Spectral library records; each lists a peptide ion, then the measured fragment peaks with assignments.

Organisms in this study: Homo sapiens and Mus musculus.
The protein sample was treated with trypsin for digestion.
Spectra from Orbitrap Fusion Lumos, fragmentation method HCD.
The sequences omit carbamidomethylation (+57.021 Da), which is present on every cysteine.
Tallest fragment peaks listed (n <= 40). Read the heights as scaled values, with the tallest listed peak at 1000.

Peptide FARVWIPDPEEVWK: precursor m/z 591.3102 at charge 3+
[
147.113(38) y1
159.092(45) W immonium
178.275(46)
185.092(129) internal-PD-CO
213.087(363) internal-PD
227.103(35) internal-PE
279.050(28)
303.087(49)
316.687(172)
330.685(155) b5++
333.192(95) y2
356.145(62) internal-PEE
373.229(349)
375.214(41) b3
387.227(41) b6++
394.203(269) y6++
429.118(39)
432.261(45) y3
455.214(92) internal-PEEV
474.283(50) b4
500.243(347) y8++
513.293(43) internal-ARVW
561.303(72) y4
568.225(52) internal-PDPEE
613.297(32)
626.377(36)
632.366(104) a5
641.293(51) internal-PEEVW
644.388(70)
660.362(771) b5
667.293(119) internal-PDPEEV
690.345(57) y5
745.451(386) a6
773.445(842) b6
787.398(1000) y6
853.371(41)
880.455(29)
902.424(181) y7
985.524(151) b8
999.477(653) y8
]
Match probability: 0.99

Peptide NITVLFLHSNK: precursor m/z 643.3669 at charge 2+
[
147.113(41) y1
155.118(60)
173.129(87) internal-TV-CO
178.280(55)
183.113(72) internal-TV-H2O
200.139(1000) a2
201.123(52) internal-TV
228.134(315) b2
261.157(35) y2
296.197(35) internal-ITV-H2O
311.172(215) b3-H2O
314.208(31) internal-ITV
329.182(141) b3
348.188(93) y3
410.240(159) b4-H2O
428.251(45) b4
429.745(32) y7++
467.237(37) y4-H2O
485.247(216) y4
515.929(207)
516.263(170)
516.597(75)
529.804(114) y9++
591.338(32)
591.839(45)
598.331(137) y5
603.564(31)
634.860(50) p-NH3++
656.338(52)
691.858(32)
745.399(272) y6
773.388(42)
793.445(65)
840.471(31) y7-H2O
858.482(411) y7
956.506(31)
957.550(274) y8
1040.589(57) y9-H2O
1041.583(78)
1058.598(762) y9
]
Match probability: 0.99

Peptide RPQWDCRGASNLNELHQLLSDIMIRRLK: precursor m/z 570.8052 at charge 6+
[
157.134(248)
185.129(100)
201.106(578)
229.101(187)
254.162(164) b2
300.138(143)
382.220(74) b3
465.308(125) y7++
541.656(79) y13+++
541.991(104) y13+++ isotope
542.290(173)
542.625(201)
564.263(73) b9++
566.338(239) y9++
579.351(100) y14+++
580.633(69)
607.778(140) b10++
616.361(101)
617.643(102)
622.365(118) y15+++
622.699(170) y15+++ isotope
622.879(67) y10++
623.647(69)
650.802(71)
654.705(97)
660.379(512) y16+++
664.036(106)
664.800(1000) b11++
679.418(76) y11++
683.325(81) b5
685.021(76)
690.872(72)
721.342(130) b12++
743.450(121) y12++
811.980(87) y13++
812.481(94) y13++ isotope
812.931(396)
870.445(230)
926.460(91)
934.965(366)
]
Match probability: 0.99